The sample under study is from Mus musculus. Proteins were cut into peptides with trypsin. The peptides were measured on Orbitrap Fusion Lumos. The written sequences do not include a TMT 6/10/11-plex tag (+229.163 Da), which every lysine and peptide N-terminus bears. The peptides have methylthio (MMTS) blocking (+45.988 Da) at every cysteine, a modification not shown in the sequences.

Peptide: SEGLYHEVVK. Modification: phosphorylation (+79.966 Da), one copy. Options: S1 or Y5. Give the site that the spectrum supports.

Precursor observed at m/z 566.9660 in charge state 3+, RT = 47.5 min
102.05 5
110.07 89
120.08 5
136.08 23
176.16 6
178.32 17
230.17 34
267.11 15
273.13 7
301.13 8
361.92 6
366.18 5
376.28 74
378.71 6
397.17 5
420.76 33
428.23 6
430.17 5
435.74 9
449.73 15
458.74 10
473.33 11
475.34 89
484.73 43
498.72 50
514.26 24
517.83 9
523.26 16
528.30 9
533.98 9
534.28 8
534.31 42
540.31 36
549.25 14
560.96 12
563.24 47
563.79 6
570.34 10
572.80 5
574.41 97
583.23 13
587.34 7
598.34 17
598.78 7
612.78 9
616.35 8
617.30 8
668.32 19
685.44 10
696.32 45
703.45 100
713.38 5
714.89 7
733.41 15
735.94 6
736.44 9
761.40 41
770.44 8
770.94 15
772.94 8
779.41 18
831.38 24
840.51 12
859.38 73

Modification site S1, peptide S(+79.97)EGLYHEVVK. There is a fit between b3 at 583.23, y8²⁺ at 587.34 and b4 at 696.32 and S1, and none between b3 at 583.23, y8²⁺ at 587.34 and b4 at 696.32 and Y5.

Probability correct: 0.99
Ions assigned: 102.05 is imm(E), 110.07 is imm(H), 136.08 is imm(Y), 230.17 is intact tag, 267.11 is internal HE, 273.13 is internal YH-CO, 301.13 is internal YH, 366.18 is internal HEV, 376.28 is y1, 397.17 is b1, 420.76 is y5²⁺, 428.23 is b2-H3PO4, 430.17 is internal YHE, 449.73 is b6-H3PO4²⁺, 475.34 is y2, 498.72 is b6²⁺, 514.26 is b7-H3PO4²⁺, 534.31 is prec-H3PO4³⁺, 560.96 is prec-H2O³⁺, 563.24 is b7²⁺, 563.79 is b8-H3PO4²⁺, 574.41 is y3, 583.23 is b3, 587.34 is y8²⁺, 598.34 is b4-H3PO4, 612.78 is b8²⁺, 668.32 is a4, 685.44 is y4-H2O, 696.32 is b4, 703.45 is y4, 761.40 is b5-H3PO4, 831.38 is a5, 840.51 is y5, 859.38 is b5